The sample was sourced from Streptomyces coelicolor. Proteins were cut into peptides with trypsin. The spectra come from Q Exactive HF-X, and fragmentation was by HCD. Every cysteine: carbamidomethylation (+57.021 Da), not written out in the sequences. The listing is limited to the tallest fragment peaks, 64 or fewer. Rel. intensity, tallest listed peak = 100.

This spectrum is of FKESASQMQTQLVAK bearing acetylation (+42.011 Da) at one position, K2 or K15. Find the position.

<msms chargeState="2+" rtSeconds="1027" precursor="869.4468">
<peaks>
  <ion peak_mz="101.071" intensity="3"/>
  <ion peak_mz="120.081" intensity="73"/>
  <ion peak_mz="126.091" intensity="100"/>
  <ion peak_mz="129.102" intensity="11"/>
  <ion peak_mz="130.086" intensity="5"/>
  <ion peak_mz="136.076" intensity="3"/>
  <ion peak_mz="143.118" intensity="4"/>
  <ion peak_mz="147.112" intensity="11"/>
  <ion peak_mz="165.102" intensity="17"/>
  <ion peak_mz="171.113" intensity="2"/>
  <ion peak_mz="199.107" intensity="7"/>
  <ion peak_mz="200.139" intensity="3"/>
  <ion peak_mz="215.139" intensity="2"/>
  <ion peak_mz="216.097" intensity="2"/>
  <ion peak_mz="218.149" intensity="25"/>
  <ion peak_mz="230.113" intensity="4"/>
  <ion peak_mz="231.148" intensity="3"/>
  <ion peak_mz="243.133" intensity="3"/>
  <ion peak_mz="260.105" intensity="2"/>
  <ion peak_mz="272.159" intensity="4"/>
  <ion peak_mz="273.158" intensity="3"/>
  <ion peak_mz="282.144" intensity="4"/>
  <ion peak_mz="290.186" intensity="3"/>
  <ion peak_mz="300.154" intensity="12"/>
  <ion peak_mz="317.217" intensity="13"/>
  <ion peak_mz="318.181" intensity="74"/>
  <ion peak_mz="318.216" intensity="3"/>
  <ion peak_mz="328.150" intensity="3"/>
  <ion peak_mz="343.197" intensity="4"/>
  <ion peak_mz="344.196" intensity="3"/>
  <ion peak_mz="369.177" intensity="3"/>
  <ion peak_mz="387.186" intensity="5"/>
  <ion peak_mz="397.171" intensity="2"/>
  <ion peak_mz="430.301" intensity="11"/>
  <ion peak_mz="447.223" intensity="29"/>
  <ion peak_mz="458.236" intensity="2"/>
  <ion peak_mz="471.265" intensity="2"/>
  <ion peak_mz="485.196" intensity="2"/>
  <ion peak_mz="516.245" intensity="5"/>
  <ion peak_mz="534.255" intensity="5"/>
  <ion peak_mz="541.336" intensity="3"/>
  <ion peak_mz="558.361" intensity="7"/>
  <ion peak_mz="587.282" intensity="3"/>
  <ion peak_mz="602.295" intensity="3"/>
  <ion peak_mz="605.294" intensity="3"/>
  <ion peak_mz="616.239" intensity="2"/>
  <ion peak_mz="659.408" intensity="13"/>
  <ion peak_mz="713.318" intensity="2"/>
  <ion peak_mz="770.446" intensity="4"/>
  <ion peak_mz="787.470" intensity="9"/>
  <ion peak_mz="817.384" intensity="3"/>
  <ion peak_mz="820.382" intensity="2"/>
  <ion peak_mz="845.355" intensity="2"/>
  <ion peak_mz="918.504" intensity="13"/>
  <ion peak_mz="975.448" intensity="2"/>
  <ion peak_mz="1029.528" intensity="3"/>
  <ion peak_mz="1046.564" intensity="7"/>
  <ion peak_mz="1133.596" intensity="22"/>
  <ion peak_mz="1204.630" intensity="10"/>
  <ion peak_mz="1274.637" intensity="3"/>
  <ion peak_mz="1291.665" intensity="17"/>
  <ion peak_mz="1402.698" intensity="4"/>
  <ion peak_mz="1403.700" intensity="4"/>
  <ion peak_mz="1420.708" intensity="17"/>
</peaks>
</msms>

The modification sits at K2, so the peptide is FK(+42.01)ESASQMQTQLVAK. y(2)+ at 218.149, b(2)+ at 318.181 and b(3)+ at 447.223 can be matched with the modification on K2, but not with it on K15.

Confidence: high, 99%
Peak assignments: y(1)+ at 147.112 | y(2)+ at 218.149 | y(3)+ at 317.217 | y(4)+ at 430.301 | y(5)+ at 558.361 | y(6)+ at 659.408 | y(7)+ at 787.470 | y(8)+ at 918.504 | y(9)+ at 1046.564 | y(10)+ at 1133.596 | y(11)+ at 1204.630 | y(12)+ at 1291.665 | y(13)+ at 1420.708 | b(2)+ at 318.181 | b(3)+ at 447.223 | b(4)+ at 534.255 | b(5)+ at 605.294 | b(7)+ at 820.382 | y(1)-H2O+ at 129.102 | y(1)-NH3+ at 130.086 | y(2)-H2O+ at 200.139 | y(5)-NH3+ at 541.336 | y(7)-NH3+ at 770.446 | y(9)-NH3+ at 1029.528 | y(12)-NH3+ at 1274.637 | y(13)-H2O+ at 1402.698 | b(4)-H2O+ at 516.245 | b(5)-H2O+ at 587.282 | a(2)+ at 290.186 | int. VA at 171.113 | int. SQ at 216.097 | int. QT at 230.113 | int. QM at 260.105 | int. K(+42.01)E-CO at 272.159 | int. K(+42.01)E-H2O at 282.144 | int. K(+42.01)E at 300.154 | int. TQL at 343.197 | int. K(+42.01)ES-H2O at 369.177 | int. K(+42.01)ES at 387.186 | imm(Q) at 101.071 | imm(F) at 120.081 | imm(K(ac)-NH3) at 126.091 | imm(K(ac)) at 143.118 | y(13)-H2O+ isotope at 1403.700